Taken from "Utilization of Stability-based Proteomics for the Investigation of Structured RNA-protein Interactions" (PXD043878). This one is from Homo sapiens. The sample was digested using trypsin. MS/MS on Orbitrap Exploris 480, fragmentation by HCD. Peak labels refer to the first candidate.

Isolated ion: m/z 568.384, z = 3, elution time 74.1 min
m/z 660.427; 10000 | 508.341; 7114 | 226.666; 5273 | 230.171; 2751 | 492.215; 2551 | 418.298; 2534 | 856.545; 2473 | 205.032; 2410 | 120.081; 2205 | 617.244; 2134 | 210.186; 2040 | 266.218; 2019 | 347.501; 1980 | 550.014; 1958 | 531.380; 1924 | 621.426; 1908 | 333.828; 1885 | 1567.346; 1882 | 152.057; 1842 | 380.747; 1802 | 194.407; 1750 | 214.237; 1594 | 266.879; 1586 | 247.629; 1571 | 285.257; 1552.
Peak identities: y2 (508.341); y3 (621.426); b1 (418.298); b2 (531.380); b3 (660.427); b5 (856.545)
Call: [+304.2071]-LLEPVLLLGK[+304.2071], probability 0.99
PTMs: a TMTpro tag on the N-terminus and a TMTpro tag on K10; Elemental formula: C69[13C]14H145N13[15N]4O19; Calculated monoisotopic mass: 1702.1254 Da; Bond coverage: 6 of 9; Protein: Small ribosomal subunit protein uS9 (RPS16, P62249); Position in protein: 51-60; Organism: Homo sapiens; Order not shown by the fragments: P4-V5, G9-K10